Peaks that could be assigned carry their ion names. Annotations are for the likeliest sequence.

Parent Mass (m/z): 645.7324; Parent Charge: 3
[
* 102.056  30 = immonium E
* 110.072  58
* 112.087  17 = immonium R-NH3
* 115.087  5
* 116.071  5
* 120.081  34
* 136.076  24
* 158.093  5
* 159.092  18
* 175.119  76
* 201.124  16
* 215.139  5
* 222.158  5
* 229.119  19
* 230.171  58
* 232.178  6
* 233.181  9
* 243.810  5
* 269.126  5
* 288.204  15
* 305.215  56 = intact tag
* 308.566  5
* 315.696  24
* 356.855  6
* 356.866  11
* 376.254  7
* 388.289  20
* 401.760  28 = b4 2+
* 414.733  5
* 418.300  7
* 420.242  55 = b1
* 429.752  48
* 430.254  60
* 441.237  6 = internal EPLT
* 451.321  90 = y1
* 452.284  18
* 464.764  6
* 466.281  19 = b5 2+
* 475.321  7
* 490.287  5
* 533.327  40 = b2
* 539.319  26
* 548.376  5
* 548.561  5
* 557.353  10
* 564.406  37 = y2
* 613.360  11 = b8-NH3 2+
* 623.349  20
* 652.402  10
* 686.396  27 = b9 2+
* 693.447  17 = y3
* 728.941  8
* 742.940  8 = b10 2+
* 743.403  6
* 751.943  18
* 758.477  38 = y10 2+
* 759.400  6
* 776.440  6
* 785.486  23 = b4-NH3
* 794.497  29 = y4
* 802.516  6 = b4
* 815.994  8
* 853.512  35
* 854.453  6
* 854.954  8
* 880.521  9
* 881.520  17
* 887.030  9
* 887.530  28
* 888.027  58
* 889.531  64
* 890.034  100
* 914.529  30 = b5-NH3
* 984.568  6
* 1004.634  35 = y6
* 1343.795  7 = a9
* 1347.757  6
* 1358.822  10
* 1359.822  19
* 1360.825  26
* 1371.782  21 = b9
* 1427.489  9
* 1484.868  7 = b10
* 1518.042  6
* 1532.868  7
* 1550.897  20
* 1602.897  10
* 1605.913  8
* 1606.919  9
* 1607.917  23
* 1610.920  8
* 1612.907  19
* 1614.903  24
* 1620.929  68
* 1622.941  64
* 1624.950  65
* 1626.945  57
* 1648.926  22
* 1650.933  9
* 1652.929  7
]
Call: (tmtpro)-DIIREPLTELK(tmtpro) [0.99]
Molecular formula: C75[13C]14H153N17[15N]4O25
Theoretical neutral mass: 1934.1698 Da
Intensity explained: 29%
Backbone bonds with an ion: 8 of 10
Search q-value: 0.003
Protein: Microtubule-actin cross-linking factor 1, isoforms 6/7 (Macf1, Q69ZZ9)
Protein positions: 2110-2120
Species: Mus musculus
Order taken from the database: I3-R4, P6-L7

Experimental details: Sampled organism(s): Mus musculus. Recorded for this sample: material: heart tissue; fraction: 40. Protease used: trypsin. Which instrument and fragmentation? Q Exactive HF and HCD.